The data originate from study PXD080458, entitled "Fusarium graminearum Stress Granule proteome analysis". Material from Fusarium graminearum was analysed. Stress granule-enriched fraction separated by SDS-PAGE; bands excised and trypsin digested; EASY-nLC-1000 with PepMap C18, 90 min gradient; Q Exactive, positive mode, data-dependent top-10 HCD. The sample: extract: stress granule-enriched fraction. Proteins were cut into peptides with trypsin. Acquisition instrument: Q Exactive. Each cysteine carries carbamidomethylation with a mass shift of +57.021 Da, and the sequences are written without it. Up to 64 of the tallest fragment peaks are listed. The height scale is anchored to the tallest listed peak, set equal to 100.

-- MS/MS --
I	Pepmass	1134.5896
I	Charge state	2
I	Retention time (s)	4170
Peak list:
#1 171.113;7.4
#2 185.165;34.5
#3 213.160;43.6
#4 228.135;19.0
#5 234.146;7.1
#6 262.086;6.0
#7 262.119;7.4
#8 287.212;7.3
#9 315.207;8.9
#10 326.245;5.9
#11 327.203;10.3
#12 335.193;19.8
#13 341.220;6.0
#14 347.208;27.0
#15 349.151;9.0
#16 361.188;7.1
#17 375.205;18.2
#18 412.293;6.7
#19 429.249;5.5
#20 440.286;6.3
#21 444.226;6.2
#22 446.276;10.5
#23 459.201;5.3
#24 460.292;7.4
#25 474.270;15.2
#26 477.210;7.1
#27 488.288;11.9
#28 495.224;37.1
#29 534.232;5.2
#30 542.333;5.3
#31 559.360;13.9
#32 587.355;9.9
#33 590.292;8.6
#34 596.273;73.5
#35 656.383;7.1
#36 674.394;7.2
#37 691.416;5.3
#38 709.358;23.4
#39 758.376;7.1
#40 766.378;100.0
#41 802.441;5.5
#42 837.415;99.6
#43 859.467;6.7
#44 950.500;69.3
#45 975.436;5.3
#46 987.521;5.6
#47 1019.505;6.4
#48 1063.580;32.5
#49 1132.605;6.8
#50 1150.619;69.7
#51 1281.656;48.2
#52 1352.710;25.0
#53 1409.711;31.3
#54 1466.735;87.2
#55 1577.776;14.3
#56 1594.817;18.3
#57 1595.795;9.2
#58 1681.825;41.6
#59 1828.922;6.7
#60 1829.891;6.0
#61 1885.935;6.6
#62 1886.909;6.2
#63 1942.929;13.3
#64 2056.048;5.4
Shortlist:
- IVLGGFSQGGAMSLLAGLTCTSK (99%)
Molecular formula: C98H166N26O31S2
Theoretical neutral mass: 2267.1654 Da
Intensity explained: 86%
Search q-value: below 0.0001
Source protein: Acyl-protein thioesterase 1 (FGRAMPH1_01T20223, Q4I8Q4)
Protein positions: 119-141
Species: Gibberella zeae
Measured neutral mass: 2267.165 Da
Order not fixed by the main ion series: I1-V2, S22-K23
Peak identities: 766.378: y7+, 837.415: y8+, 1466.735: y15+, 596.273: y5+, 1150.619: y11+, 950.500: y9+, 1281.656: y12+, 213.160: b2+, 1681.825: y17+, 495.224: y4+, 185.165: a2+, 1063.580: y10+, 1409.711: y14+, 1352.710: y13+, 709.358: y6+, 335.193: y3+, 228.135: internal LGG, 1594.817: y16+, 375.205: internal LGGF, 1577.776: y16-NH3+, 559.360: a6+, 1942.929: y20+, 327.203: internal VLGG, 587.355: b6+, 349.151: internal GGFS, 262.119: internal GGF, 171.113: internal LG, 674.394: b7+, 477.210: y4-H2O+, 656.383: b7-H2O+, 234.146: y2+, 1132.605: y11-H2O+, 1828.922: y18+, 859.467: b9+, 412.293: a5+, 1885.935: y19+, 1019.505: y21-H2O++, 440.286: b5+, 262.086: internal TC, 326.245: b3+, 987.521: b11+, 802.441: b8+, 2056.048: y21+